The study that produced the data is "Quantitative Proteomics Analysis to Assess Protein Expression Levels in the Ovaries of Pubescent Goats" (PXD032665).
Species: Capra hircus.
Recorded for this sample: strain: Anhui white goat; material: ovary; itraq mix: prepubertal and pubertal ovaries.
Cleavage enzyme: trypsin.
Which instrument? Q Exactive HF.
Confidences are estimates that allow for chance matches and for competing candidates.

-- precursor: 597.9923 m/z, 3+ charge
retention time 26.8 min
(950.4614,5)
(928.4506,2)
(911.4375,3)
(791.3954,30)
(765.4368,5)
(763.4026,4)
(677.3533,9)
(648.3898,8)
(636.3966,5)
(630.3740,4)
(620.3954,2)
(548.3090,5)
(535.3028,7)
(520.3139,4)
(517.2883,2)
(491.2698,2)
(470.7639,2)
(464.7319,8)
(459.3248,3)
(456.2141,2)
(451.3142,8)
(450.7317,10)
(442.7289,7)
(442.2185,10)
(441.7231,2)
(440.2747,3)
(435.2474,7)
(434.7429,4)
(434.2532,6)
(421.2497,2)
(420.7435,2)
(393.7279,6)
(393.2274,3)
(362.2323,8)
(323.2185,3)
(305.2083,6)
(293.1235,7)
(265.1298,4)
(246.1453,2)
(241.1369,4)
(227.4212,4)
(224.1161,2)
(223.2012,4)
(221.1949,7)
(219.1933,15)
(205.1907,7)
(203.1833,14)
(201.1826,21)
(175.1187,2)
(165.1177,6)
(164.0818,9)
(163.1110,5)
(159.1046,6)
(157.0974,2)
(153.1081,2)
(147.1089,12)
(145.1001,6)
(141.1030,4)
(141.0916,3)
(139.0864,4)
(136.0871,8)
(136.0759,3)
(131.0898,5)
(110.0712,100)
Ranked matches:
1. [+304.2054]-GWENHVEGQK[+304.2054] [almost certain]
Chemical formula: C65[13C]14H122N22[15N]2O23; Precursor error: +1.4 ppm; Explained intensity: 41%; Cleavages seen: 8 of 9; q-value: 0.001; Measured neutral mass: 1790.955 Da
Labelled peaks:
H immonium	110.07
b1	362.23
y1	451.31
b5-NH3++	456.21
b5++	464.73
a2	520.31
b2	548.31
y3	636.40
b3	677.35
a4	763.40
y4	765.44
b4	791.40
b5-NH3	911.44
b5	928.45